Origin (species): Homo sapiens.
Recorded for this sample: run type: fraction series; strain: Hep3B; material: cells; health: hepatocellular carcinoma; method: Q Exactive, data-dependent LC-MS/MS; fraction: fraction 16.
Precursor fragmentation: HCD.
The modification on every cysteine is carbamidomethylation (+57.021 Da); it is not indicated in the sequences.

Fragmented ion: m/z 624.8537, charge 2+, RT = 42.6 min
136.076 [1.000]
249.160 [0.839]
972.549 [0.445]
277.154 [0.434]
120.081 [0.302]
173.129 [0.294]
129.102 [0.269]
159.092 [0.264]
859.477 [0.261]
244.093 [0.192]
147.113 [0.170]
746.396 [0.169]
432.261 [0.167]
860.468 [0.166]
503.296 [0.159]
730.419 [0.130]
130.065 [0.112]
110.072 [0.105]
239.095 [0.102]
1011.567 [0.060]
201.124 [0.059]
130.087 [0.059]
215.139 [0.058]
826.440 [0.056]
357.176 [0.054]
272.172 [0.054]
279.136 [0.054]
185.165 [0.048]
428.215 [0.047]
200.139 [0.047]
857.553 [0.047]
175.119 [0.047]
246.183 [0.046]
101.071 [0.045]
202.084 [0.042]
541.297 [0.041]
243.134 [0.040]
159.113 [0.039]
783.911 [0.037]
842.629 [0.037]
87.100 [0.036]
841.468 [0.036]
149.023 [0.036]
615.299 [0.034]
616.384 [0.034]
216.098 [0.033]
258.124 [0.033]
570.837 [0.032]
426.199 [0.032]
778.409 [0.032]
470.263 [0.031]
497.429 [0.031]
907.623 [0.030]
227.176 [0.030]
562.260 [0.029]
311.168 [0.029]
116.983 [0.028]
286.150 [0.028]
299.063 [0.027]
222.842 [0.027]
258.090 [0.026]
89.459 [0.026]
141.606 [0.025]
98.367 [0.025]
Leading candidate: YLLENIAWVK (0.70); else YLLENLAWVK (0.30)
Mass alone cannot separate the I and L versions.
Peaks accounted for for the leading candidate: y1 at 147.11, y2 at 246.18, y3 at 432.26, y4 at 503.30, y5 at 616.38, y6 at 730.42, y7 at 859.48, y8 at 972.55, b2 at 277.15, b6 at 746.40, y1-H2O at 129.10, y1-NH3 at 130.09, y7-H2O at 841.47, a2 at 249.16, int LE-CO at 215.14, int EN-CO at 216.10, int LL at 227.18, int LE at 243.13, int EN at 244.09, int AW at 258.12, int LEN at 357.18, int ENIA at 428.22, int LLEN at 470.26, imm(Y) at 136.08, imm(W) at 159.09